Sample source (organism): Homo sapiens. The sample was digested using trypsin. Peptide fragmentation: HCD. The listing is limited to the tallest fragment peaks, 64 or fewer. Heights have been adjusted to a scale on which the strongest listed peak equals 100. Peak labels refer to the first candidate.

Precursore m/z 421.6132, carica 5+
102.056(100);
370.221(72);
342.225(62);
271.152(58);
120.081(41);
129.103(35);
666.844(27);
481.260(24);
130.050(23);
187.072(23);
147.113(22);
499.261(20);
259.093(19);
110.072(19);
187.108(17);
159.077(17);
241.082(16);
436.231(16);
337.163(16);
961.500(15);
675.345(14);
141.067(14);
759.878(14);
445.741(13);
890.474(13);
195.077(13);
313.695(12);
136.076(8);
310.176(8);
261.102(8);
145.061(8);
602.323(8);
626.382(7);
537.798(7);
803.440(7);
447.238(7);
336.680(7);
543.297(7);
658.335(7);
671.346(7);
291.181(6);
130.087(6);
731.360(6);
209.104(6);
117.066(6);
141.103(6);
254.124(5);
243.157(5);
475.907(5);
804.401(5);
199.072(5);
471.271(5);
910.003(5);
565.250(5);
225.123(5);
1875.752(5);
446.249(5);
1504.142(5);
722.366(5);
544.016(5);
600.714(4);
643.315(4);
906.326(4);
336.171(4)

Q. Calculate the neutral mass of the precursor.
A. Mass (neutral) 2103.030 Da, computed as (m/z − 1.00728) × 5.

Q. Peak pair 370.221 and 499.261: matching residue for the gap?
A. The residue matching the gap of 129.040 is glutamate (E), residue mass 129.043.

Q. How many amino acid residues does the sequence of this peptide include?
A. A total of 18 residues.

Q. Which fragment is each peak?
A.
| m/z | ion |
|---|---|
| 147.113 | y1 |
| 310.176 | y2 |
| 447.238 | y3 |
| 675.345 | y5 |
| 803.440 | y6 |
| 890.474 | y7 |
| 445.741 | y7^2 |
| 961.500 | y8 |
| 481.260 | y8^2 |
| 537.798 | y9^2 |
| 602.323 | y10^2 |
| 666.844 | y11^2 |
| 731.360 | y12^2 |
| 759.878 | y13^2 |
| 271.152 | b2 |
| 370.221 | b3 |
| 499.261 | b4 |
| 643.315 | b6 |
| 129.103 | y1-H2O |
| 130.087 | y1-NH3 |
| 658.335 | y11-NH3^2 |
| 722.366 | y12-H2O^2 |
| 254.124 | b2-NH3 |
| 243.157 | a2 |
| 342.225 | a3 |
| 471.271 | a4 |
| 117.066 | int. SG-CO |
| 141.067 | int. AS-H2O |
| 145.061 | int. SG |
| 159.077 | int. AS |
| 187.072 | int. GE |
| 241.082 | int. EE-H2O |
| 259.093 | int. EE |
| 102.056 | imm. E |
| 110.072 | imm. H |
| 136.076 | imm. Y |

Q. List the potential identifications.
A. RNVESGEEELASKLDHYK (confident)

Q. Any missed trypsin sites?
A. The sequence shows 2: after R1 and K13.

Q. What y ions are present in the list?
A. y1, y2, y3, y5, y6, y7, y8, y9, y10, y11, y12 and y13.